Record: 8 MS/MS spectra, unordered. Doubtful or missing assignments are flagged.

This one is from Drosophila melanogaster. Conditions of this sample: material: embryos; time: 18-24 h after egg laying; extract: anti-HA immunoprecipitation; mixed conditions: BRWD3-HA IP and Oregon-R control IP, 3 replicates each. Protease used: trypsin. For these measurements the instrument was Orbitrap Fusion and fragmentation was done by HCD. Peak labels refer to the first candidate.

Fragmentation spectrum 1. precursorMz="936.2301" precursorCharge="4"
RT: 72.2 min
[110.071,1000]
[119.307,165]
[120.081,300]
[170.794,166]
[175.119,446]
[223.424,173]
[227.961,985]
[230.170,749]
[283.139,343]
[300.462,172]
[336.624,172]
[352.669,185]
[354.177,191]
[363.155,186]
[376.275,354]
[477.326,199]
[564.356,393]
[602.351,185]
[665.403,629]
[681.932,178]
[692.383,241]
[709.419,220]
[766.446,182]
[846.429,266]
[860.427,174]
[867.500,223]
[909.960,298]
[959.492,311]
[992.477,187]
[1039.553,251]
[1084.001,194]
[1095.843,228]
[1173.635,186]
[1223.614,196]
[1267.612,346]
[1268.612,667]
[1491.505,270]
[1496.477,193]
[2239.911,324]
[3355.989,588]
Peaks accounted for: immonium H 110.071, cleaved tag 230.170, y1 376.275, y2 477.326, y3 564.356, y4 665.403, y5 766.446, b16(2+) 860.427, y6 867.500, b17(2+) 909.960, b18(2+) 959.492, b10 1039.553
Best hit: TERPVNSAAISPIMDHVVLGGGQDAMEVTTTSTK(tmt) (confidence 90%)
Bonds covered: 10 of 33
From protein: Eukaryotic translation initiation factor 3 subunit I (eIF3i, O02195)
Taxon: Drosophila melanogaster
Neutral mass: 3740.891 Da
Residues whose order the peaks leave open: T1-I10, S11-H16, L19-V28

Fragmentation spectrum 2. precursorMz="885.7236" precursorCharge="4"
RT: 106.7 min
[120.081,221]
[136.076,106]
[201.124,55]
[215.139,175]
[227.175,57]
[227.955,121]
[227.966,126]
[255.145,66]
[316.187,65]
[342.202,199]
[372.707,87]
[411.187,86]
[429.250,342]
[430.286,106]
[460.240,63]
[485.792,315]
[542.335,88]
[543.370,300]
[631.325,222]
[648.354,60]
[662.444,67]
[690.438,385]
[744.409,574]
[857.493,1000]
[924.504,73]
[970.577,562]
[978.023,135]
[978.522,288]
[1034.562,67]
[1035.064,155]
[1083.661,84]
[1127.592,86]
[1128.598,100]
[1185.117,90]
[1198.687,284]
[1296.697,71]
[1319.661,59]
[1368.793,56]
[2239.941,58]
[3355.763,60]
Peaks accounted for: immonium F 120.081, immonium Y 136.076, y2-NH3 255.145, internal-EVI 342.202, internal-PPTD 411.187, b2 430.286, b3 543.370, a4 662.444, b4 690.438, y16(2+) 978.023, y16(2+) 13C 978.522, y17(2+) 1034.562, y17(2+) 13C 1035.064, y19(2+) 1127.592, y9 1128.598, y20(2+) 1185.117, y11 1296.697, y23-H2O(2+) 1319.661
Best hit: (tmt)-TVLFPPTDAN(deam)GEIPELYRPAEWLSEVIPR (confidence 35%); anything else (confidence 65%)
Neutral mass: 3538.865 Da

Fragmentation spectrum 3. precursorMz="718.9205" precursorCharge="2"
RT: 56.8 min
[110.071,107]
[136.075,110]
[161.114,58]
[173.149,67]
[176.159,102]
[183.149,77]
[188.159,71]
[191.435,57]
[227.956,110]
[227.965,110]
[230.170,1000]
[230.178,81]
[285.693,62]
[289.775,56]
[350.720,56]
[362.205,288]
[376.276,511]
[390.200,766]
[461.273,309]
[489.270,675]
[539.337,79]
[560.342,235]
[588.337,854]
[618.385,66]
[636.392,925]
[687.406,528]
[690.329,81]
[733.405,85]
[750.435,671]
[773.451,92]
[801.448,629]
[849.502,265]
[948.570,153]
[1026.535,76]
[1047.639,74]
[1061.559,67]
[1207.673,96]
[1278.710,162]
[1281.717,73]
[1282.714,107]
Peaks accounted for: immonium Y 136.075, cleaved tag 230.170, a1 362.205, y1 376.276, b1 390.200, a2 461.273, b2 489.270, y2 539.337, a3 560.342, b3 588.337, y3 636.392, b4 687.406, y4-NH3 733.405, y4 750.435, a5 773.451, b5 801.448, y5 849.502, y6 948.570, y7 1047.639, b7 1061.559
Best hit: (tmt)-C(cam)VVVNPYK(tmt) (confidence 99%)
Bonds covered: 7 of 7
Neutral mass: 1435.826 Da
Residues whose order the peaks leave open: none

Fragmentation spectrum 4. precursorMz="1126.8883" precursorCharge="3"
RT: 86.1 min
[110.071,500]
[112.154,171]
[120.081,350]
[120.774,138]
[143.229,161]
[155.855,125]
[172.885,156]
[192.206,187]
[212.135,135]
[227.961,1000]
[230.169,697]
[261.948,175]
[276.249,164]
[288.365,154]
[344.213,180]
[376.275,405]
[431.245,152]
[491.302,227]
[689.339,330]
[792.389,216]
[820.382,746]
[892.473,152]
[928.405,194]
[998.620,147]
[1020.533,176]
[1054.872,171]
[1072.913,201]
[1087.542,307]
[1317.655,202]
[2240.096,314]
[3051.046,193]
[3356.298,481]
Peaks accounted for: immonium H 110.071, immonium F 120.081, cleaved tag 230.169, b1 344.213, y1 376.275, b2 431.245, y2 491.302, b5 689.339, a6 792.389, b6 820.382, y5 892.473, y6 1020.533, b9 1087.542
Best hit: (tmt)-NSGNSMPGLFADSEELLASAHQQC(cam)LDK(tmt) as its M+1 isotope (confidence 90%)
Bonds covered: 9 of 26
From protein: E3 SUMO-protein ligase RanBP2 (Nup358, A0A0B4K7J2)
Taxon: Drosophila melanogaster
Neutral mass: 3377.643 Da (M+1 peak)
Residues whose order the peaks leave open: G3-S5, P7-L9, F10-H21, Q23-L25

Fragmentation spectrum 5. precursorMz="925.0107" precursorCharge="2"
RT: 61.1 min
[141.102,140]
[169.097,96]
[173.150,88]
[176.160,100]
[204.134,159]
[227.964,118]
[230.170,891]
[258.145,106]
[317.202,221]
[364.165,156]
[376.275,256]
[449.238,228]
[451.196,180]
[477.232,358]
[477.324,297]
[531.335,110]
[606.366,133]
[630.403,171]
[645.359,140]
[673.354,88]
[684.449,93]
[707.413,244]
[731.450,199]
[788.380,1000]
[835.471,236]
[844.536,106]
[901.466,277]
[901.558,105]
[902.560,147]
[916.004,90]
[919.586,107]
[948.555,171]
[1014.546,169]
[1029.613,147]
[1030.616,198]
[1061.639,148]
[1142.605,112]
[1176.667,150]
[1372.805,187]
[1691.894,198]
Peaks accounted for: cleaved tag 230.170, b1 317.202, y1 376.275, a2 449.238, b2 477.232, y2 477.324, y3 606.366, a4 645.359, b4 673.354, y4 707.413, b5 788.380, y5 835.471, b6 901.466, parent-H2O(2+) 916.004, y6 948.555, b7 1014.546, y7 1061.639, b8 1142.605, y8 1176.667
Best hit: (tmt)-SC(cam)PVDIIQTETK(tmt) (confidence 99%)
Bonds covered: 10 of 11
From protein: T-complex protein 1 subunit theta (CCT8, Q7K3J0)
Taxon: Drosophila melanogaster
Neutral mass: 1848.007 Da
Residues whose order the peaks leave open: P3-V4

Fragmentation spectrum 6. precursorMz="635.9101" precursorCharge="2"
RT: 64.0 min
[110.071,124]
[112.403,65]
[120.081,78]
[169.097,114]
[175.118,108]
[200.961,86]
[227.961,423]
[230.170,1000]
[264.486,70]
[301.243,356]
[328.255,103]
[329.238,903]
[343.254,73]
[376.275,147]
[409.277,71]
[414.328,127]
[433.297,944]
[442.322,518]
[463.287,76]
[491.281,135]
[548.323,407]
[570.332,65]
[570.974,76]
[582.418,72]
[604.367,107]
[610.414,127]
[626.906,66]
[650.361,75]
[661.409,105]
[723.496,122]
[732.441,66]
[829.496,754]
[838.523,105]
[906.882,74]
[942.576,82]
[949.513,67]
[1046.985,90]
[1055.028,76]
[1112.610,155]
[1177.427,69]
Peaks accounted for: internal-PA 169.097, cleaved tag 230.170, a1 301.243, b1 329.238, y1 376.275, a2 414.328, y2 433.297, b2 442.322, y3 548.323, a4 582.418, b4 610.414, parent-H2O(2+) 626.906, y4 661.409, b5 723.496, y5 732.441, y6 829.496, b6 838.523, y7 942.576
Best hit: (tmt)-VIPALN(deam)GK(tmt) (confidence 99%)
Bonds covered: 7 of 7
Neutral mass: 1269.806 Da
Residues whose order the peaks leave open: none

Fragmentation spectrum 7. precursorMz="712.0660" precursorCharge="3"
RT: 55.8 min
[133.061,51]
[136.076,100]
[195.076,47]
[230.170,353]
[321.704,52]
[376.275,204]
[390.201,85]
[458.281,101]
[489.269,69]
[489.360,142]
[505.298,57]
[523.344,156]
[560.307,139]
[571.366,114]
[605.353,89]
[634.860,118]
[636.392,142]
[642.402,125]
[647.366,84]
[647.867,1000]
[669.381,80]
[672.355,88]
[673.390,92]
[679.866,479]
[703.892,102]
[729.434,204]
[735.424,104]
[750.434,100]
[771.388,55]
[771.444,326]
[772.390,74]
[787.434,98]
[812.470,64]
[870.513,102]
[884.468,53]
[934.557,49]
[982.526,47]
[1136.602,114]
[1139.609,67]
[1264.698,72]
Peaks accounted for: cleaved tag 230.170, y1 376.275, y2 489.360, b3 571.366, b4 642.402, b5 771.444
Best hit: (tmt)-LLDAEQDLPAFSDLK(tmt) as its M+1 isotope (confidence 80%); anything else (confidence 20%)
Neutral mass: 2133.176 Da (M+1 peak)

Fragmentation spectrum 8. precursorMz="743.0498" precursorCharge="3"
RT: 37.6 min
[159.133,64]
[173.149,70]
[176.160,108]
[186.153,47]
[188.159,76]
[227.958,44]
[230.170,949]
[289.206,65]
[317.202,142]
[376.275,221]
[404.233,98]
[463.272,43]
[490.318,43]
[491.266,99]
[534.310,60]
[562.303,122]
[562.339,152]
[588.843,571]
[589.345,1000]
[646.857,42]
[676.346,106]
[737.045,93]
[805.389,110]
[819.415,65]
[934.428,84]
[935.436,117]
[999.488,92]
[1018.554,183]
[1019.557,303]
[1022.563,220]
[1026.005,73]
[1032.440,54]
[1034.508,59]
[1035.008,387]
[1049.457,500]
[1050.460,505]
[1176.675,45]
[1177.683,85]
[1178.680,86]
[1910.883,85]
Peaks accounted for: cleaved tag 230.170, a1 289.206, b1 317.202, y1 376.275, b2 404.233, a3 463.272, b3 491.266, a4 534.310, b4 562.303, y3 562.339, y6(2+) 588.843, y6(2+) 13C 589.345, b5 676.346, b6 805.389, b7 934.428, b7 13C 935.436, b8-NH3 1032.440, b8 1049.457, b8 13C 1050.460, y6 1176.675, y6 13C 1177.683, y6 13C2 1178.680
Best hit: (tmt)-SSSANEEDPC(cam)K(tmt)GEK(tmt) as its M+2 isotope (confidence 99%)
Bonds covered: 10 of 13
From protein: Probable chitinase 10 (Cht10, Q9W5U2)
Taxon: Drosophila melanogaster
Neutral mass: 2226.128 Da (M+2 peak)
Residues whose order the peaks leave open: P9-K11, G12-E13